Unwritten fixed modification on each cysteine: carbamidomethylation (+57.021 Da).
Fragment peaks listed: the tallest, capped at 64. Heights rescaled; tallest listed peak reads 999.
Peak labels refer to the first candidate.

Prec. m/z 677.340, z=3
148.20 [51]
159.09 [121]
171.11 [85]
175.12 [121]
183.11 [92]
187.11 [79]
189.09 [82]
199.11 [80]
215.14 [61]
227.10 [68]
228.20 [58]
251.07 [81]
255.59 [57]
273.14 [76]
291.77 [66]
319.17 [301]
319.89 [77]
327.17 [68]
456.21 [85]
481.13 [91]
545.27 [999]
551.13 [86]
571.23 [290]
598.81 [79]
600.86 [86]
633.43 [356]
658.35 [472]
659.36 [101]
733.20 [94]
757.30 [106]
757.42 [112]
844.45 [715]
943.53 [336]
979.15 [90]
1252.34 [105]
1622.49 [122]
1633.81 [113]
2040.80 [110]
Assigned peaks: [(159.09, "Imm-W"), (171.11, "int. TP-CO"), (175.12, "y1"), (187.11, "int. VS"), (189.09, "a2"), (199.11, "int. TP"), (227.10, "int. PE"), (273.14, "y5²⁺"), (319.17, "y3"), (327.17, "int. PTQ"), (456.21, "int. PTQE"), (545.27, "y5"), (571.23, "int. PTQED"), (658.35, "y6"), (757.42, "y7"), (844.45, "y8"), (943.53, "y9")]
Sequences that fit:
  DTPTQEDWLVSVLPEGSR via the M+1 peak: 0.90
PTMs: none; Bonds covered: 7 of 17; Protein: Xaa-Pro aminopeptidase 1 (XPNPEP1, Q9NQW7); Location: 99-116; Observed mass: 2028.998 Da (M+1 peak)

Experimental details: Organism of origin: Homo sapiens. Recorded for this sample: material: colon mucosa biopsy (sigmoid); clinical group: ulcerative colitis (non-inflamed tissue); method: nanoLC C18, Q Exactive Plus, positive DDA, label-free. The proteins underwent trypsin digestion. The data were collected using HCD fragmentation.